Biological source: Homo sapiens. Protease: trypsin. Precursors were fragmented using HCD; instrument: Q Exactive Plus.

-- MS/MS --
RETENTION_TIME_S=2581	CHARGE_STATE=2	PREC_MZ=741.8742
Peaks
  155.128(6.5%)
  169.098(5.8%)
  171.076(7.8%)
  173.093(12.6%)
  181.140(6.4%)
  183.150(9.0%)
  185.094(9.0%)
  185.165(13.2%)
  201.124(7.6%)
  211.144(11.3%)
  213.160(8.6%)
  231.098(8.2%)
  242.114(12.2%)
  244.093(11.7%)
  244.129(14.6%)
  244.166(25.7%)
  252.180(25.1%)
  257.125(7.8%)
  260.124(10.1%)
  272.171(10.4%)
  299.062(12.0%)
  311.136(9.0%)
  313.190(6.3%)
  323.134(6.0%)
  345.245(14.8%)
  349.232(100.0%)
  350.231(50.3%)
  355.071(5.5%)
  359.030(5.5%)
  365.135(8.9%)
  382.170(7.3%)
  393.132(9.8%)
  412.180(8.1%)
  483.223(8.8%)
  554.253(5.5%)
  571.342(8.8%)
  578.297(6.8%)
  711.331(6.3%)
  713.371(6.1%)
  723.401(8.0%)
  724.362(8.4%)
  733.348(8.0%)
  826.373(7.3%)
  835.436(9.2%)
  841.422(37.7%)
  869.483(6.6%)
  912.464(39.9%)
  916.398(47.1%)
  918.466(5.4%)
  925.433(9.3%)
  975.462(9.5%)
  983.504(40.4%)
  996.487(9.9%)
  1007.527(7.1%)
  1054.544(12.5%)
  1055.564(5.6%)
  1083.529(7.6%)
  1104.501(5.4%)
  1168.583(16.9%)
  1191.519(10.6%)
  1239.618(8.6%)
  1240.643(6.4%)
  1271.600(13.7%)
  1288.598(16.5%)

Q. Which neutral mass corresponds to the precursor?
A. From (m/z − 1.00728) × 2 we get 1481.734 Da.

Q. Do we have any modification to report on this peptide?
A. Yep: a heavy SILAC label on R16.

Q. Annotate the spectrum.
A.
b2 173.09
y1 181.14
b3 244.13
int AAN 257.13
b5-NH3 412.18
b6-NH3 483.22
b7-NH3 554.25
y6 713.37
b11 841.42
y9 912.46
y10 983.50
y11 1054.54
y12 1168.58
y13 1239.62

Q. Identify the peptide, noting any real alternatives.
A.
- TAAANAAAGAAENAFR(+6) [0.99]

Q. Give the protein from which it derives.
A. Secretory carrier-associated membrane protein 3 (SCAMP3, O14828), residues 330 to 345.

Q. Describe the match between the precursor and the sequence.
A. Using the theoretical m/z of 741.8732, one obtains an error of +1.4 ppm.